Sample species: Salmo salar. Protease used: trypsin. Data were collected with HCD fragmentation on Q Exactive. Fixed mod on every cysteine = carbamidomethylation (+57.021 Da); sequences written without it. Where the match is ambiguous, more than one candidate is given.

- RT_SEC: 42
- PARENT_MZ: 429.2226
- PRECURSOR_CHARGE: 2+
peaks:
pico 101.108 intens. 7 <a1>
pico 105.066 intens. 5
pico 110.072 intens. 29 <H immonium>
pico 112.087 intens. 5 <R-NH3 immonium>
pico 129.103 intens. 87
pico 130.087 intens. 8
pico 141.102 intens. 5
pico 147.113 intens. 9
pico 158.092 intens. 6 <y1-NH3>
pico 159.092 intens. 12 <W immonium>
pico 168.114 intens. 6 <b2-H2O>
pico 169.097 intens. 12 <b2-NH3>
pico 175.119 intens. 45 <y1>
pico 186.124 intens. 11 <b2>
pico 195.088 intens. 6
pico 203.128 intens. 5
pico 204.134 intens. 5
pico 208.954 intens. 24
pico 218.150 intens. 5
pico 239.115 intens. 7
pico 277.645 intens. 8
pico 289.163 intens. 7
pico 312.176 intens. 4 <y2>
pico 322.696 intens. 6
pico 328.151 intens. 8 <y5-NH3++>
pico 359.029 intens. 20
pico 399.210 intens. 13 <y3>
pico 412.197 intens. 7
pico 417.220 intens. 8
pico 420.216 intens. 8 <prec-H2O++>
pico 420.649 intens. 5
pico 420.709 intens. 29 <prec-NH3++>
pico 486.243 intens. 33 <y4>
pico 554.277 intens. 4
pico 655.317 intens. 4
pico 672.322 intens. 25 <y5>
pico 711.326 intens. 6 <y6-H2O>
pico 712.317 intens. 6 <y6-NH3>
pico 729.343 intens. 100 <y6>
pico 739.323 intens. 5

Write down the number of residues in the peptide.
Length: 7 residues.

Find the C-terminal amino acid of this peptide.
Arginine, symbol R.

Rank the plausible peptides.
KGWSSHR
Match confidence: confident
Not ruled out: none found

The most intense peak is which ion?
It is y6 at m/z 729.343: the last 6 residues (GWSSHR), charge 1+.